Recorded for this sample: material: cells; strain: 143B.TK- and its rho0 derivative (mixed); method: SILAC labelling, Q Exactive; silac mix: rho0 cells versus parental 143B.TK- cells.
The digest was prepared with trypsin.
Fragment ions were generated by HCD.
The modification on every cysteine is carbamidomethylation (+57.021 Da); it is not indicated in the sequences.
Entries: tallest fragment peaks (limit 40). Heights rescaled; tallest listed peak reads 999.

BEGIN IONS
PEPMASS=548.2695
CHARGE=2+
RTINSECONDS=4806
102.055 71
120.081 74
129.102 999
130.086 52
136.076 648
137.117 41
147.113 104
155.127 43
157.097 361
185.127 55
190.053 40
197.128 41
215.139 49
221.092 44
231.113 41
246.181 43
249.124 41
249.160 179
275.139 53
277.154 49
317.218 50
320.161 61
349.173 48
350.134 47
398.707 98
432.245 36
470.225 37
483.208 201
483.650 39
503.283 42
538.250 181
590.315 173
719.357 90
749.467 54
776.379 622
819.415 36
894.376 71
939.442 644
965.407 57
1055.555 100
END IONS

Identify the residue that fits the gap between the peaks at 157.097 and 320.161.
The two peaks differ by 163.064; this matches tyrosine (Y), residue mass 163.063.

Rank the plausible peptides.
1. (carb)-IYGESADAVK	0.99

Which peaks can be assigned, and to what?
- a_1+, 129.102
- Imm-Y, 136.076
- y_9+, 939.442
- y_8+, 776.379
- b_1+, 157.097
- y_6+, 590.315
- y_1+, 147.113
- y_7+, 719.357
- Imm-E, 102.055
- b_2+, 320.161
- y_1-NH3+, 130.086
- y_3+, 317.218
- int(YGE), 350.134
- int(YG), 221.092
- y_2+, 246.181
- y_5+, 503.283
- y_9++, 470.225
- y_4+, 432.245

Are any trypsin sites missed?
No missed sites.

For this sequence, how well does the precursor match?
theoretical_mz=548.2695; error=0.0 ppm.

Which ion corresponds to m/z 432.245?
The peak at m/z 432.245 belongs to y_4+, i.e. the last 4 residues (DAVK), charge 1+.